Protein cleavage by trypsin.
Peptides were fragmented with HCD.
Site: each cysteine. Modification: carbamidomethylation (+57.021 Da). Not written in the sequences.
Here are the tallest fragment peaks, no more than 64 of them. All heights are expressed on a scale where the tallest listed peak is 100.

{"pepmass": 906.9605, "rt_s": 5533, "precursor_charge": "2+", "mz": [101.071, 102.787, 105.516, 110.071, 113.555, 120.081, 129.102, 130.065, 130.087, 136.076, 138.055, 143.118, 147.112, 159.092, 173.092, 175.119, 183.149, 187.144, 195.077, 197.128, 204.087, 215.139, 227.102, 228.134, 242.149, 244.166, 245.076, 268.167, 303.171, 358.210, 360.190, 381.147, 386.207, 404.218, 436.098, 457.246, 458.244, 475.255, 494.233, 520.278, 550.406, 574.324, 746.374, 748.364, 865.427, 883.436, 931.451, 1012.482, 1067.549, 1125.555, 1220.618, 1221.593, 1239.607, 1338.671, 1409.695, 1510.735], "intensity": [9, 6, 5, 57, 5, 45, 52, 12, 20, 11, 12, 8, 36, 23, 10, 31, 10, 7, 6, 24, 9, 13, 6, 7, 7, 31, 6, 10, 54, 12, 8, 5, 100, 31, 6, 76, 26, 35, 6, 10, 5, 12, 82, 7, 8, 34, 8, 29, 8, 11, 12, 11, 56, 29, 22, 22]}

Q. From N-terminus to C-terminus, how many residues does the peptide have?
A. 15 residues.

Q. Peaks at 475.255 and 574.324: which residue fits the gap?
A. Gap: 99.069 | Match: valine (V) | Residue mass: 99.068

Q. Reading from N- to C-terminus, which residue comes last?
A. Lysine, symbol K.

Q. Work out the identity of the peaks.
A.
147.112	y1 +K
520.278	y4 +MLE
746.374	y6 +PE
883.436	y7 +H
1012.482	y8 +E
1125.555	y9 +L
1239.607	y10 +N
1338.671	y11 +V
1409.695	y12 +A
1510.735	y13 +T
303.171	b2 +[+42.0106]-FL
404.218	b3 +T
475.255	b4 +A
574.324	b5 +V
1067.549	b9
129.102	y1-18
130.087	y1-17
865.427	y7-18
1221.593	y10-18
386.207	b3-18
457.246	b4-18
173.092	internal-TA
187.144	internal-LT-28
197.128	internal-LT-18
215.139	internal-LT
227.102	internal-PE
228.134	internal-NL
494.233	internal-NLEH
110.071	H immonium
120.081	F immonium

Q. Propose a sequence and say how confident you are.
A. [+42.0106]-FLTAVNLEHPEMLEK, almost certain

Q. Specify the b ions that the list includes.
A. b2, b3, b4, b5 and b9.

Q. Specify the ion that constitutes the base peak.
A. m/z 386.207 is labelled b3-18, which refers to the first 3 residues (FLT), charge 1+ after loss of water.